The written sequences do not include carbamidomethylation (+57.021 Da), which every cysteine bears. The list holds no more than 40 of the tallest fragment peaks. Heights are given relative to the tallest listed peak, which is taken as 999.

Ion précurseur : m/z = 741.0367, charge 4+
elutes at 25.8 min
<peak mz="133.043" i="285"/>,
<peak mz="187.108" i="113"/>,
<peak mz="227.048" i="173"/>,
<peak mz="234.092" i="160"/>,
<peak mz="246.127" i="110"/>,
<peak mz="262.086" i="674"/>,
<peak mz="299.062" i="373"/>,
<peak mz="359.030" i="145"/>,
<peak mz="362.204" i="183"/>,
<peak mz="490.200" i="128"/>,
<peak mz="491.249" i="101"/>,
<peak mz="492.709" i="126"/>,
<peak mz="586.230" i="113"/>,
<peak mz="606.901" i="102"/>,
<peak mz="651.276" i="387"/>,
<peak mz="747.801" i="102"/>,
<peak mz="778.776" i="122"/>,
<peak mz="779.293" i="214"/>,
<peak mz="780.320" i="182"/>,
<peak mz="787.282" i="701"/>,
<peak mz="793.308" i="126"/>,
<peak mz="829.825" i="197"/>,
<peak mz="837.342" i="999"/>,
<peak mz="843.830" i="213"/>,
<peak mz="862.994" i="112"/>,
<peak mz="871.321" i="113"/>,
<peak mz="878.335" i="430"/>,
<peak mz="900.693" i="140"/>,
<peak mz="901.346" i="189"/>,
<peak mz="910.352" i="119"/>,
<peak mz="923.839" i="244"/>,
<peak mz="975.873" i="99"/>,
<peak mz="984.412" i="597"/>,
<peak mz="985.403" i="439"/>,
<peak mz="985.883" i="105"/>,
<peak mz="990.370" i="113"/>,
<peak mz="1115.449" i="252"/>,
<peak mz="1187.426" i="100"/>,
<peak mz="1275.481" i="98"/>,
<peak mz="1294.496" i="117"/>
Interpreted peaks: 837.342 y7, 262.086 b2, 984.412 y8, 651.276 y5, 133.043 imm C(cam), 1115.449 y9, 843.830 y14-NH3^2, 362.204 y3, 780.320 y6, 234.092 a2, 490.200 b4, 492.709 y8^2, 246.127 y4^2, 491.249 y4, 1275.481 y10
Shortlist:
  TCIDVNECDLNSNICMFGECENTK with a calcium ion in place of two protons (+37.947 Da) (unlocalised) [tentative, 40%]
Measured neutral mass: 2960.118 Da

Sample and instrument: Source species: Homo sapiens. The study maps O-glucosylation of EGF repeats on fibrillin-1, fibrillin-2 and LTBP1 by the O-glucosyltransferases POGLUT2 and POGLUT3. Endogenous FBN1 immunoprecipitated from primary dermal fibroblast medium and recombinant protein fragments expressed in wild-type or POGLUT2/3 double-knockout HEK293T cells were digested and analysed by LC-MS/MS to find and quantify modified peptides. Experimental condition: strain: HEK293T; material: recombinant protein purified from conditioned medium; genotype: wild type; protein: FBN2 N-terminal fragment. enzyme=trypsin. Instrument: Q Exactive, HCD.